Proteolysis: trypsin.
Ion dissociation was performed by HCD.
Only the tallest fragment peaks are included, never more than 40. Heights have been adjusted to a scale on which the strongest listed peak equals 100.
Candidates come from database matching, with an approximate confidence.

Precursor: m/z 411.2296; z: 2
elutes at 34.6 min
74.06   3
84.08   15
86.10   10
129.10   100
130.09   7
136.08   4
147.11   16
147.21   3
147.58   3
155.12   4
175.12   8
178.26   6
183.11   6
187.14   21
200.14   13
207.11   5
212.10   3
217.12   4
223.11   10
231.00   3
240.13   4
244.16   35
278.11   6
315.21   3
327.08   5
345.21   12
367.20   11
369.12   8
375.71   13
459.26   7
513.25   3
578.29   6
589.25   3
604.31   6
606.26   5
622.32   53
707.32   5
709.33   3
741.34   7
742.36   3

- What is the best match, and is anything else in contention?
  AKYNTPK
Confidence: 99%

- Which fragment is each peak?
  147.11: y1, 244.16: y2, 345.21: y3, 459.26: y4, 622.32: y5, 375.71: y6++, 200.14: b2, 578.29: b5, 129.10: y1-H2O, 130.09: y1-NH3, 604.31: y5-H2O, 367.20: y6-NH3++, 183.11: b2-NH3, 278.11: YN internal, 74.06: imm. T, 84.08: imm. K-NH3, 136.08: imm. Y